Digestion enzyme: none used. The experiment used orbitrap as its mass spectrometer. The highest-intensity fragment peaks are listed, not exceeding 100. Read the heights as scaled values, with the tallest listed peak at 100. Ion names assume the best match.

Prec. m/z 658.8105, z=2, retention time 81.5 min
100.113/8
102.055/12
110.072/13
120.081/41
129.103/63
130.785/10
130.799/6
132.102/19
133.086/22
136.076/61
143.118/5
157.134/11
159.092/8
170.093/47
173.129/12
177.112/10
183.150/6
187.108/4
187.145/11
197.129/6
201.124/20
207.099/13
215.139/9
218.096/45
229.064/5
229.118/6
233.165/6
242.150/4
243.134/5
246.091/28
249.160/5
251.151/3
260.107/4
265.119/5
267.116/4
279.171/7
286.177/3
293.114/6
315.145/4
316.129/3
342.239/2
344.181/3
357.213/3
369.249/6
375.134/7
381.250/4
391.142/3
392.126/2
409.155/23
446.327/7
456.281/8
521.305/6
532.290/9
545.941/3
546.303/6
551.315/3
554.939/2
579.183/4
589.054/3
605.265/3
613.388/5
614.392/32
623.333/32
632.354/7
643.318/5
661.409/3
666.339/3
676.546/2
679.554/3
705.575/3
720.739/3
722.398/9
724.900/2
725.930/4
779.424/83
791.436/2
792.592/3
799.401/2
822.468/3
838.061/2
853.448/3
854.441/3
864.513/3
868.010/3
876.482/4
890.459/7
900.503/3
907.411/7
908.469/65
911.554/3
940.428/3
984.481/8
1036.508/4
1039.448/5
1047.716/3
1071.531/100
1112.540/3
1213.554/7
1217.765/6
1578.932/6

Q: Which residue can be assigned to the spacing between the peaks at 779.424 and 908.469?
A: The observed gap, 129.045, agrees with the residue mass of glutamate (E), 129.043.

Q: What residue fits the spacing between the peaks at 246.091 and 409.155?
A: With a residue mass of 163.063, tyrosine (Y) matches the gap of 163.064.

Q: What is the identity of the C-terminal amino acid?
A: L/I, leucine or isoleucine.

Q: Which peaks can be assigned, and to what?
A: 132.102: y(1), 279.171: y(2), 623.333: y(5), 722.398: y(6), 779.424: y(7), 908.469: y(8), 1071.531: y(9), 246.091: b(2), 409.155: b(3), 907.411: b(8), 890.459: y(8)-H2O, 229.064: b(2)-NH3, 391.142: b(3)-H2O, 392.126: b(3)-NH3, 218.096: a(2), 265.119: internal-YE-CO, 293.114: internal-YE, 102.055: immonium E, 120.081: immonium F, 136.076: immonium Y

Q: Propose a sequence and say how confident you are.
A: NMYEGVGRMFI, 0.99

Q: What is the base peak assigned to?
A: The signal at m/z 1071.531 corresponds to y(9), namely the last 9 residues (YEGVGRMFI), charge 1+.

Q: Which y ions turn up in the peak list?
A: y1, y2, y5, y6, y7, y8 and y9.

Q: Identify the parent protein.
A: Prefoldin subunit 1 (PFDN1, O60925), residues 59 to 69.

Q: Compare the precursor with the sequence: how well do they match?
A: The deviation from the calculated m/z of 658.8099 is +0.9 ppm.